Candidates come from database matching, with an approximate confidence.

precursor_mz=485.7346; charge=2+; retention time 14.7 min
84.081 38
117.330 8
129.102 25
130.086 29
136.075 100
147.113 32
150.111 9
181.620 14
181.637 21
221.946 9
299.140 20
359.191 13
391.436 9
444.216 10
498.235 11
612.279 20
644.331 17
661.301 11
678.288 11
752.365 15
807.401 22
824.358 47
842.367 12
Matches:
- YYREPDK, probability 95%
Elemental formula: C44H63N11O14 | Calculated mass: 969.4556 Da | Mass error: -1.0 ppm | Cleavages seen: 4 of 6 | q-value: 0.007
Identified fragments:
* 136.075 = Y immonium
* 824.358 = b6
* 84.081 = K-17 immonium
* 147.113 = y1
* 130.086 = y1-17
* 129.102 = y1-18
* 807.401 = y6
* 612.279 = b4
* 299.140 = a2
* 644.331 = y5
* 359.191 = y3

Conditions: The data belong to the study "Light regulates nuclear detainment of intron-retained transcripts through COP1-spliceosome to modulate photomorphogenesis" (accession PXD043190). The sample comes from Arabidopsis thaliana. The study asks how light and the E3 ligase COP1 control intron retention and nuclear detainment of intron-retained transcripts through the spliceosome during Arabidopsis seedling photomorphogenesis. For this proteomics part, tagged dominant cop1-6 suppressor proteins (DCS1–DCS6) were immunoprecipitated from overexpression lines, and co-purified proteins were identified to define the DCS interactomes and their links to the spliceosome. Recorded for this sample: genotype: DCS2 overexpression (YFP tag); treatment: immunoprecipitation bait DCS2 (YFP tag). The proteins had been digested by trypsin. Run on Orbitrap Fusion, fragmented with HCD.